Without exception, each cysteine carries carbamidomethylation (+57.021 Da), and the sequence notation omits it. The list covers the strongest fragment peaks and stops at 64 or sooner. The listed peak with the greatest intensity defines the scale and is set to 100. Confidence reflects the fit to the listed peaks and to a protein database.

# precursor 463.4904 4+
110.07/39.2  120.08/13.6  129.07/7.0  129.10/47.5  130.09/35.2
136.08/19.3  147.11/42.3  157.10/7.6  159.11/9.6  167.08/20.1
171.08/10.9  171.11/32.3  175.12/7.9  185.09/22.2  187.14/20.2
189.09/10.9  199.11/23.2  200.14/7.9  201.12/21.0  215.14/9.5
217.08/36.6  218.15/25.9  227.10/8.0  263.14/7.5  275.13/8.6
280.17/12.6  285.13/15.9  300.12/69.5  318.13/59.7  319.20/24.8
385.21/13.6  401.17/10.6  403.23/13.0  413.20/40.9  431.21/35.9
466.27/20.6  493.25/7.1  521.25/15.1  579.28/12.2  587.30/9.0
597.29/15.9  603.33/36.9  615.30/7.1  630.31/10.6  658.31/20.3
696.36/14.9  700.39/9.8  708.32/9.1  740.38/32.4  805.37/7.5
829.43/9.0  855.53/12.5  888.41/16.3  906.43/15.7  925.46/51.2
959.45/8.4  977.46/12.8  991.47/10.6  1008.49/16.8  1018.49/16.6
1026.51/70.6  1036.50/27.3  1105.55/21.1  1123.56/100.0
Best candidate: TDTLPSIPTGQHHFTAK
Confidence in the match: 0.99
Close rivals: -
Modifications: none
Elemental formula: C82H127N23O26
Mass error: +0.1 ppm
Backbone bonds with an ion: 13 of 16
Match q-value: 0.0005
Observed mass: 1849.932 Da
Order not fixed by the main ion series: T1-D2, P5-S6, G10-Q11
Ion assignments: 147.11 is y1, 218.15 is y2, 319.20 is y3, 466.27 is y4, 603.33 is y5, 740.38 is y6, 925.46 is y8, 1026.51 is y9, 1123.56 is y10, 217.08 is b2, 318.13 is b3, 431.21 is b4, 615.30 is b6, 129.10 is y1-H2O, 130.09 is y1-NH3, 200.14 is y2-H2O, 201.12 is y2-NH3, 1008.49 is y9-H2O, 1105.55 is y10-H2O, 300.12 is b3-H2O, 413.20 is b4-H2O, 597.29 is b6-H2O, 189.09 is a2, 587.30 is a6, 157.10 is internal PS-CO, 167.08 is internal PS-H2O, 171.11 is internal PT-CO, 185.09 is internal PS, 187.14 is internal TL-CO, 199.11 is internal PT, 215.14 is internal TL, 275.13 is internal HH, 285.13 is internal HF, 521.25 is internal PTGQH, 658.31 is internal PTGQHH, 110.07 is Imm-H, 120.08 is Imm-F

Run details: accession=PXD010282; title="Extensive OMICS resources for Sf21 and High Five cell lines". Organisms in this study: Spodoptera frugiperda and Trichoplusia ni. Sample conditions: strain: Sf21; material: cells; extract: tryptic peptides, high pH reversed-phase prefractionated; method: MaxQuant Andromeda peak list, HCD FTMS. Proteolysis was carried out with trypsin. Note that fragments of known charge are reported as if singly charged.